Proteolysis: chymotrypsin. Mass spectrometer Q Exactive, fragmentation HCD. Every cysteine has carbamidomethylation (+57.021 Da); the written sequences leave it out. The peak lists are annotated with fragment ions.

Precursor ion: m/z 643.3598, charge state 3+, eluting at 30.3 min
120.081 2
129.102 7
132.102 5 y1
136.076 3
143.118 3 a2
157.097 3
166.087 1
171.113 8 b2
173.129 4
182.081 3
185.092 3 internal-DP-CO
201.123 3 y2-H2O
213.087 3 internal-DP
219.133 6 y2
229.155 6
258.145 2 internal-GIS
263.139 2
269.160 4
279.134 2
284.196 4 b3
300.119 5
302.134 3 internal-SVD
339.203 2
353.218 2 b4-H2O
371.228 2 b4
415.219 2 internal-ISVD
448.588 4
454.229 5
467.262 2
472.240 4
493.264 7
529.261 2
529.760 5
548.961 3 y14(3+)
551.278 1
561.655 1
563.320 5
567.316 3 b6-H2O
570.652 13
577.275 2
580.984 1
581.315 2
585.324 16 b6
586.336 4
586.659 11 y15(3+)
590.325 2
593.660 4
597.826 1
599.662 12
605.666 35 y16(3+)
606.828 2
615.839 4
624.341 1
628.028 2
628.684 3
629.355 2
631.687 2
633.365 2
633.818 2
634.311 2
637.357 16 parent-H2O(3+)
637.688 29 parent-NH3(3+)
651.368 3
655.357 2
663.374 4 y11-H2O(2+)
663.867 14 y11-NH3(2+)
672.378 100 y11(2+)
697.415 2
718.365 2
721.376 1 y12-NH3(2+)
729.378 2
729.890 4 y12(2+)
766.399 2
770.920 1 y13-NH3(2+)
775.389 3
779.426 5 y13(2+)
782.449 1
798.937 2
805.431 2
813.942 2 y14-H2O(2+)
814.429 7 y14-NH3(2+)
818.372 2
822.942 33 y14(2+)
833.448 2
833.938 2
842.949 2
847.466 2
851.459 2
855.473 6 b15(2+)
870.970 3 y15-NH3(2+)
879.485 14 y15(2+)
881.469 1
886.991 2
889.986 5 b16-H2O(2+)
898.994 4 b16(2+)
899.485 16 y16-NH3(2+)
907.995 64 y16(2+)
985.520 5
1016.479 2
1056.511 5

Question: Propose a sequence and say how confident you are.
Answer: IGISVDPRRRNKSTESL
ID confidence: 99%